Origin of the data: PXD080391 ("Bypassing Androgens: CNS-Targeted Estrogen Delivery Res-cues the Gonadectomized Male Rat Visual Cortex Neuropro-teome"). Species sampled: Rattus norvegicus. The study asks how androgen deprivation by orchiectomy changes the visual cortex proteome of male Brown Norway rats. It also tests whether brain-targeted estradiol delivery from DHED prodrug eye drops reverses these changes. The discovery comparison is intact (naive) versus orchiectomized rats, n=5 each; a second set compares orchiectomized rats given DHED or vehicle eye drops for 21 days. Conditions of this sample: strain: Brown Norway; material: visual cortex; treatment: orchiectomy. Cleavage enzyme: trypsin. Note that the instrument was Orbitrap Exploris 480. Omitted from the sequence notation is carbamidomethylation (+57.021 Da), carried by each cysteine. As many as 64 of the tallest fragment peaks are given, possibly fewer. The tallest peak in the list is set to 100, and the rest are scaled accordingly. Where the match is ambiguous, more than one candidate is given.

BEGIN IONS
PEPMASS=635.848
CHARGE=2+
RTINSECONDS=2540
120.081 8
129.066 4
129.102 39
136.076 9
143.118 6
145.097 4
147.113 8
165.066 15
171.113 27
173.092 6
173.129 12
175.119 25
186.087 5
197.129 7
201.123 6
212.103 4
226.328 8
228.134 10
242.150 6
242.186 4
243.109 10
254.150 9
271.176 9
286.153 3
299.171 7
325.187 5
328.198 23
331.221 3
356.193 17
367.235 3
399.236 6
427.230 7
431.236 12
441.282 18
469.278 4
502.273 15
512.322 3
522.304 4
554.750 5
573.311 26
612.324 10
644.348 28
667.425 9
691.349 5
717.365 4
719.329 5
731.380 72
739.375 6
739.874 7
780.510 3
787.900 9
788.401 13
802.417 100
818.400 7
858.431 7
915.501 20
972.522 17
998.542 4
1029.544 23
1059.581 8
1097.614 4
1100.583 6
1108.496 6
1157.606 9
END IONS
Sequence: LGAGGLASAAAGAQR (very high)
PTMs: none
Chemical formula: C52H91N19O18
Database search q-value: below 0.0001
Source protein: Proline-rich transmembrane protein 1 (Prrt1, Q6MG82)
Order not shown by the fragments: G12-Q14
Assigned peaks: 175.119 (y1), 431.236 (y4), 502.273 (y5), 573.311 (y6), 644.348 (y7), 731.380 (y8), 802.417 (y9), 915.501 (y10), 972.522 (y11), 1029.544 (y12), 1100.583 (y13), 1157.606 (y14), 171.113 (b2), 242.150 (b3), 299.171 (b4), 356.193 (b5), 469.278 (b6), 286.153 (y2-NH3), 522.304 (b7-H2O), 143.118 (a2), 271.176 (a4), 328.198 (a5), 441.282 (a6), 129.066 (int GA), 186.087 (int GAG), 228.134 (int GGL), 243.109 (int GAGG)